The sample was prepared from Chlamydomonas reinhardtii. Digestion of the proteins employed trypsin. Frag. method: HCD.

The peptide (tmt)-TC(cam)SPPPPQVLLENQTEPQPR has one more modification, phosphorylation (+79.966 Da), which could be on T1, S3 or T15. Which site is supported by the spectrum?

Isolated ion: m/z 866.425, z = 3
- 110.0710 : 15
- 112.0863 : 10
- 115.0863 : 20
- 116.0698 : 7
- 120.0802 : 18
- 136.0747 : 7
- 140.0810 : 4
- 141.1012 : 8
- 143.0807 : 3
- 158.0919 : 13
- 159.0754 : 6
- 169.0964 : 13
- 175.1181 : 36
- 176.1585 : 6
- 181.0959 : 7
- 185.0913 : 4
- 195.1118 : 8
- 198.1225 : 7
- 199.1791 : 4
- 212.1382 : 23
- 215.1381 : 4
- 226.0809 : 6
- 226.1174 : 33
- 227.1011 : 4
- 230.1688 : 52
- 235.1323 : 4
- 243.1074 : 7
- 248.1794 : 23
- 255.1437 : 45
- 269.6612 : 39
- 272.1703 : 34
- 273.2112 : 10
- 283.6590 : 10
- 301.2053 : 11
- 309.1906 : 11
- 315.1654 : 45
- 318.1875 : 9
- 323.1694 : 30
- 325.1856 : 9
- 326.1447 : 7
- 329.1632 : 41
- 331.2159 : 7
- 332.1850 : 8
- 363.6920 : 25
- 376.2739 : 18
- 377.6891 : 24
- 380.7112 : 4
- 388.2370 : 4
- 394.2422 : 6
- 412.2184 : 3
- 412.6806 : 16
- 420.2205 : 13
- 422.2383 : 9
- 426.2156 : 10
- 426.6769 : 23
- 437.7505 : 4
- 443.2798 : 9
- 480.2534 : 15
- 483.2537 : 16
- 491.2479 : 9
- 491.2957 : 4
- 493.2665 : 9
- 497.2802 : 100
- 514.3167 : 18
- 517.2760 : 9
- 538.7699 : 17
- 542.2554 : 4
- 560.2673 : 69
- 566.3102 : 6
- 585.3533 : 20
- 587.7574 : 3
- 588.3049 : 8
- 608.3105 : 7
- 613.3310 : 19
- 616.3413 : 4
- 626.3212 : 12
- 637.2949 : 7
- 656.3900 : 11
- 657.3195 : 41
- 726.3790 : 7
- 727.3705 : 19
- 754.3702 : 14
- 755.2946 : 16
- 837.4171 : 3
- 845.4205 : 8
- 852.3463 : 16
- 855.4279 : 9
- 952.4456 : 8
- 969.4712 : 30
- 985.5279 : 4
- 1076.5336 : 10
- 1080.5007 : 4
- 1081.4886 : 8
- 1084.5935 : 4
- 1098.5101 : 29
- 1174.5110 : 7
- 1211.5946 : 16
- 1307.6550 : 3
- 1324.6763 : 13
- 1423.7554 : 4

The modification is on S3: (tmt)-TC(cam)S(ph)PPPPQVLLENQTEPQPR. The site that agrees with b1 at 331.2159 and b2 at 491.2479 is S3 and not T1. y6 at 727.3705, y8 at 969.4712 and y9 at 1098.5101 can be explained by S3 but not by T15.

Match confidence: 0.99
Assignments: y4 497.28; b3-H3PO4 560.27; intact tag 230.17; y2-NH3 255.14; b4-H3PO4 657.32; y1 175.12; y2 272.17; internal PQ 226.12; y8 969.47; internal PPQ 323.17; y9 1098.51; y6 727.37; b5 852.35; b4 755.29; y10 1211.59; y4-NH3 480.25; b5-H3PO4 754.37; y1-NH3 158.09; y11 1324.68; internal PPPQ 420.22; y5 626.32; imm R-NH3 112.09; b8-H3PO4 1076.53; internal PPPPQ 517.28; b2 491.25; y7 855.43; internal PPQV 422.24; internal PQV 325.19; internal PP 195.11; y9-NH3 1081.49; y8-NH3 952.45; internal NQ 243.11; b1 331.22; y5-H2O 608.31; b8 1174.51; internal PQ-CO 198.12; y12 1423.76; y9-H2O 1080.50; internal PPPPQV 616.34; internal EP 227.10; y11-NH3 1307.66; y7-H2O 837.42